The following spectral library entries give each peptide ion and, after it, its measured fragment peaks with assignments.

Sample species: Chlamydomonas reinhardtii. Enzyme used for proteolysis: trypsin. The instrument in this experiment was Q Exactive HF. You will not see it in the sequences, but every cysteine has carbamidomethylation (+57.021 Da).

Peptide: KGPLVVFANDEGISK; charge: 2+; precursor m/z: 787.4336
234.145[64] = y2
242.150[59]
244.166[300]
246.155[143]
270.145[293]
286.155[155]
314.171[196]
341.181[87]
357.250[96]
404.251[66] = y4
411.187[138]
429.198[286]
456.210[132]
495.330[97] = b5
527.244[65]
533.289[73] = y5
573.324[92]
594.398[96] = b6
661.326[114]
667.306[106]
706.322[66]
723.344[95]
741.467[128] = b7
748.358[304]
762.363[135] = y7
768.452[127]
819.394[435]
833.398[146] = y8
890.431[211]
893.421[108]
947.456[999]
980.468[538] = y9
1041.548[136]
1048.503[719]
1079.541[802] = y10
1119.544[193]
1178.604[531] = y11
1227.639[324] = b12
1234.559[245]
1305.600[588]
Confidence in the match: 99%

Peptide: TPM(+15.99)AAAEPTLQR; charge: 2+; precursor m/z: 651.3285
175.119[18] = y1
444.294[18]
597.328[15] = y5-NH3
614.363[68] = y5
628.326[16]
639.420[38]
702.379[18]
743.403[30] = y6
814.439[130] = y7
841.452[37]
856.421[27]
885.476[102] = y8
913.437[29]
954.533[30]
956.518[106] = y9
971.564[45]
984.506[39]
1012.506[97]
1039.555[70] = y10-CH4SO
1083.580[71]
1097.598[48]
1125.591[48]
1143.596[31]
1200.602[15] = y11
1281.678[29]
1299.701[999]
Confidence in the match: 99%

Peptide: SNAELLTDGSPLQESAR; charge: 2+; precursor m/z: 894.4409
129.103[13]
136.075[21]
175.119[22] = y1
202.082[39] = b2
244.167[28]
389.973[53]
402.160[131] = b4
599.967[116]
800.419[252] = y7
861.426[181]
944.477[512] = y9
1059.490[560] = y10
1160.561[999] = y11
1241.200[311]
1273.638[666] = y12
Confidence in the match: 99%

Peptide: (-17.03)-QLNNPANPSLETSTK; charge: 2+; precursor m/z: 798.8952
129.102[19] = y1-H2O
136.075[12]
147.112[13] = y1
175.118[24]
197.128[11] = a2
210.746[17]
212.068[18]
225.122[13] = b2
229.093[20] = int NN
238.120[10]
244.162[12]
272.170[20]
280.098[11]
283.140[54] = int NPA
305.351[13]
335.193[18] = y3
339.167[33] = b3
339.954[17]
350.128[16]
369.232[23]
389.615[21]
408.188[96]
425.207[46]
436.202[122]
453.206[128] = b4
497.314[11]
550.262[76] = b5
557.994[41]
565.274[55] = y5
604.268[94] = b6-NH3
765.392[142] = y7
844.445[67] = y8-H2O
862.452[999] = y8
976.487[202] = y9
1144.575[500] = y11
1578.742[383]
Confidence in the match: 99%

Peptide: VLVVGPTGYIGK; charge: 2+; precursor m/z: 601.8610
120.081[84]
129.102[95] = y1-H2O
136.075[91] = Y immonium
147.112[60] = y1
159.086[60]
175.119[121]
185.165[176] = a2
201.124[42]
204.134[51] = y2
211.144[39]
213.160[324] = b2
226.118[43]
229.118[44]
256.165[65] = int VVG
297.154[42]
300.116[53]
303.514[50]
312.227[99] = b3
317.219[79] = y3
357.136[73]
391.197[79] = int GYIG
414.726[75]
427.026[65]
429.272[39]
432.246[79]
457.247[60]
561.298[117]
568.266[95]
589.291[206]
618.307[429]
731.388[192]
735.396[422] = y7
792.424[999] = y8
825.480[169]
828.452[296]
865.438[161]
891.484[853] = y9
942.481[195]
990.546[428] = y10
1227.776[296]
Confidence in the match: 99%

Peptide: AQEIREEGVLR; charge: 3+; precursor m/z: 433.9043
175.119[94] = y1
183.076[40] = b2-NH3
200.103[41] = b2
276.064[94]
375.133[48]
383.214[79]
444.293[141] = y4
496.298[68]
511.328[54]
542.380[115]
559.282[82]
563.250[53]
573.334[95] = y5
621.403[82]
639.417[711]
684.368[89] = y6-H2O
692.298[127]
702.377[164] = y6
752.501[70]
768.354[42]
785.410[47]
805.383[59]
813.406[125]
825.372[49]
841.449[154] = y7-NH3
841.459[39]
858.475[95] = y7
867.526[45]
896.448[65]
924.429[79]
926.489[90]
971.562[595] = y8
1009.532[50]
1082.584[267] = y9-H2O
1100.604[999] = y9
1193.623[59]
1210.652[122] = y10-H2O
1211.637[938] = y10-NH3
1228.657[245] = y10
1265.644[62]
Confidence in the match: 99%